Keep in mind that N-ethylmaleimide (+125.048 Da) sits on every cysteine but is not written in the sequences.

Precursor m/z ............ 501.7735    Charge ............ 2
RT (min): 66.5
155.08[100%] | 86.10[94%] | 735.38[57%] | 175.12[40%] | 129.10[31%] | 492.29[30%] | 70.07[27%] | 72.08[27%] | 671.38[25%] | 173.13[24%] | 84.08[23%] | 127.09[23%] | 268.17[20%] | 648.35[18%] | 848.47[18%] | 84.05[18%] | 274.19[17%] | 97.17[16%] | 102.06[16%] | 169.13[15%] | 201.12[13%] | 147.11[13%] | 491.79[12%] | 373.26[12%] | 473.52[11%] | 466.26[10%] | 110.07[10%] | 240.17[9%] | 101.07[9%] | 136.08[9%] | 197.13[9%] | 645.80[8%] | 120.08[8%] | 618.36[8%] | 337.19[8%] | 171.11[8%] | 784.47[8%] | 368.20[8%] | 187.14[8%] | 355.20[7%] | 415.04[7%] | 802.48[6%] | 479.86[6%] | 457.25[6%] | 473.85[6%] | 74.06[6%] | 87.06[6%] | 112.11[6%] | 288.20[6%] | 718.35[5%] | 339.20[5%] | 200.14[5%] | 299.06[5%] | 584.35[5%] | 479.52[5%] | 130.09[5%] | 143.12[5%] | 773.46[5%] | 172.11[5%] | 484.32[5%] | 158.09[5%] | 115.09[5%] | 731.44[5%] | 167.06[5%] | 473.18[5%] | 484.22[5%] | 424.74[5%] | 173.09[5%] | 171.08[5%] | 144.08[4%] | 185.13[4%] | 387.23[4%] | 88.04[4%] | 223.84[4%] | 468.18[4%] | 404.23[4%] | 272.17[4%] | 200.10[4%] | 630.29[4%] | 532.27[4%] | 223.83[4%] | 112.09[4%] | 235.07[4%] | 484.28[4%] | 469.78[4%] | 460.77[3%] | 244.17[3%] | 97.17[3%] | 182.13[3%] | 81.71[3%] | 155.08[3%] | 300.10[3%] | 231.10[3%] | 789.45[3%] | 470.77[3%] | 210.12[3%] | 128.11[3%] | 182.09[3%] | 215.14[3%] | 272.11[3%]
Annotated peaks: y1 at 175.12 | y2 at 274.19 | y3 at 373.26 | y5 at 648.35 | y6 at 735.38 | y6^2 at 368.20 | y7 at 848.47 | y7^2 at 424.74 | b2 at 155.08 | b3 at 268.17 | b4 at 355.20 | b6 at 630.29 | y1-NH3 at 158.09 | y4-NH3 at 484.28 | y5-CH4SO at 584.35 | y6-CH4SO at 671.38 | y6-NH3 at 718.35 | y7-CH4SO at 784.47 | b4-H2O at 337.19 | b5-H2O at 484.22 | a1 at 70.07 | a2 at 127.09 | a3 at 240.17 | p-CH4SO^2 at 469.78 | int. GL-CO at 143.12 | int. GL at 171.11 | int. LS-CO at 173.13 | int. LS at 201.12 | int. SM(ox) at 235.07 | V immonium at 72.08 | Q-NH3 immonium at 84.05 | L/I immonium at 86.10 | Q immonium at 101.07 | R-NH3 immonium at 112.09
Leading candidate: (+26)-AGLSM(ox)QVVR
Confidence: fairly confident
PTMs: an acetaldehyde adduct on the N-terminus and oxidation on M5
Explained intensity: 59%
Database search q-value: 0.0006
Protein match: Small ubiquitin-related modifier (Sumo, O97102)
Protein positions: 46-54
Protein's organism: Drosophila melanogaster
Measured neutral mass: 1001.532 Da

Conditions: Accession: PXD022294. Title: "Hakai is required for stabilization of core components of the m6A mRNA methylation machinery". In terms of species, the sample is from Drosophila melanogaster. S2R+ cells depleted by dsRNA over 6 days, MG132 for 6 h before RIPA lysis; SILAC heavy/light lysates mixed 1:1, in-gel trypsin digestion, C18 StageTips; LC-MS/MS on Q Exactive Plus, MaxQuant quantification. Conditions of this sample: strain: S2R+; material: cells; genotype: control knockdown (lacZ dsRNA). Digestion of the proteins employed trypsin. Fragmentation by HCD; spectra measured on Q Exactive Plus.